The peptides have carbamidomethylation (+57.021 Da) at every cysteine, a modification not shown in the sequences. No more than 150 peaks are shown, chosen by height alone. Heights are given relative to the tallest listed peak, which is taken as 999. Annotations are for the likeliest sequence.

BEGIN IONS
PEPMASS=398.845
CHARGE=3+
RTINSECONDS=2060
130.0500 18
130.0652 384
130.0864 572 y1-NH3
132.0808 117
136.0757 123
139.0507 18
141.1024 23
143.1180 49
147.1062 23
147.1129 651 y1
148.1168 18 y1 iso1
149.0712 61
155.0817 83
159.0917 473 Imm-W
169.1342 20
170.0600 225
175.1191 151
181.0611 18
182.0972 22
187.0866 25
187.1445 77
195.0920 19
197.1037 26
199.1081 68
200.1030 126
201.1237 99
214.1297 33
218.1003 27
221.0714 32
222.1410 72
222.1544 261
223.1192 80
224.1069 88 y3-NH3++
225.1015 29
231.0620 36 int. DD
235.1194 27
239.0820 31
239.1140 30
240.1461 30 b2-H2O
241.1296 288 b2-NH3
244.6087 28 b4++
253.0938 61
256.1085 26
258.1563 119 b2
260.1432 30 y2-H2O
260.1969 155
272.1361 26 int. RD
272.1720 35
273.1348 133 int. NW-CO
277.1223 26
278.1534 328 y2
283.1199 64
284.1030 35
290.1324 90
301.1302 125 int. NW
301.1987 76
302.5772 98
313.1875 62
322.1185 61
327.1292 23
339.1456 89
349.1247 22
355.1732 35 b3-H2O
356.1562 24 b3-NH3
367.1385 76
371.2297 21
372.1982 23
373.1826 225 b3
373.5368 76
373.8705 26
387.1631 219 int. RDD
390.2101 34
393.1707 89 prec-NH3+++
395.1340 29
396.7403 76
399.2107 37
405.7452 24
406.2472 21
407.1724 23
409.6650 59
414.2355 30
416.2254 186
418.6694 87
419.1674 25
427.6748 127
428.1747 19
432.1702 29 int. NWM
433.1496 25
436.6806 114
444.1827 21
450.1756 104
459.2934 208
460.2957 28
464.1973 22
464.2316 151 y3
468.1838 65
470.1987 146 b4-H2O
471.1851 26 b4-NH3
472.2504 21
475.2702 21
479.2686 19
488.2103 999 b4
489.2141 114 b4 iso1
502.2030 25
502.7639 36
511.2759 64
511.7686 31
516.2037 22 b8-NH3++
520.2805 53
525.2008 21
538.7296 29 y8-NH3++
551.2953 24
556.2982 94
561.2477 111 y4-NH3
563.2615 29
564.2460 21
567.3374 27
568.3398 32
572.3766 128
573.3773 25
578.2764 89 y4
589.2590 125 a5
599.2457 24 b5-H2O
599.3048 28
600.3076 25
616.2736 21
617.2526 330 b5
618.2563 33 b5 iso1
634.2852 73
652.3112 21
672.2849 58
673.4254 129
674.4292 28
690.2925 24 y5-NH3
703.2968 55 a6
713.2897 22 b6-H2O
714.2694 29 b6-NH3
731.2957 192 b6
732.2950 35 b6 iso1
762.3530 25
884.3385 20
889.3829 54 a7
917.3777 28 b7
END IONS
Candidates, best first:
#1 TRDDENWMK (prob. 0.99)
Monoisotopic mass: 1193.5135 Da | Matched intensity: 51% | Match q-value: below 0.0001 | Taxon: Cajanus cajan | Measured neutral mass: 1193.513 Da | Residues the ladder does not order: T1-R2

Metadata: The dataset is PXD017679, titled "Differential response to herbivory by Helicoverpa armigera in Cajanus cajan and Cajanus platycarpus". Sample source (organism): Cajanus cajan. The sample: material: leaf. Protease: trypsin. What were the spectra measured on? Q Exactive HF.